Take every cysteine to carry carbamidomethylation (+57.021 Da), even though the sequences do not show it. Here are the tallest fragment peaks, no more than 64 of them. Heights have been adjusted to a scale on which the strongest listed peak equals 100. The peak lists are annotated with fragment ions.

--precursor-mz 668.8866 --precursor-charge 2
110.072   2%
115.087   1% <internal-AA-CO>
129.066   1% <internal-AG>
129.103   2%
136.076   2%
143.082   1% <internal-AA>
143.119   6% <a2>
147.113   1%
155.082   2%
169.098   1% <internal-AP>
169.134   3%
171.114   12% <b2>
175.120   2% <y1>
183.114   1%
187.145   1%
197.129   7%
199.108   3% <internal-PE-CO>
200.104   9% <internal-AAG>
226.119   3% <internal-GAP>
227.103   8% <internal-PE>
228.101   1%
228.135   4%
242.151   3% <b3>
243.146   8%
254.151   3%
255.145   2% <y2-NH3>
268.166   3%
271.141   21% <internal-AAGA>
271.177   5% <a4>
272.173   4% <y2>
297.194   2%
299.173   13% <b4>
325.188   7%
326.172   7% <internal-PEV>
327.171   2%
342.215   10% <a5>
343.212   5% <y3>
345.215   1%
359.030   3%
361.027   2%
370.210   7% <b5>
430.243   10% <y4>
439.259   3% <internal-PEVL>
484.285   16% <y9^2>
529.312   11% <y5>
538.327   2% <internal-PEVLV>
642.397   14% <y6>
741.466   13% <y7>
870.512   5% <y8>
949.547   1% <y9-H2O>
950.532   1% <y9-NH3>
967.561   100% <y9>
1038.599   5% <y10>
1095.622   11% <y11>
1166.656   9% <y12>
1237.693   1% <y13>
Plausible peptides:
#1 VAAGAPEVLVSAPR	0.99
Mods: none
Chemical formula: C59H101N17O18
Theoretical neutral mass: 1335.7510 Da
Backbone bonds with an ion: 13 of 13
Protein's organism: Homo sapiens
Measured neutral mass: 1335.759 Da
Order taken from the database: none

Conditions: The sample was sourced from Homo sapiens. These are HCD spectra.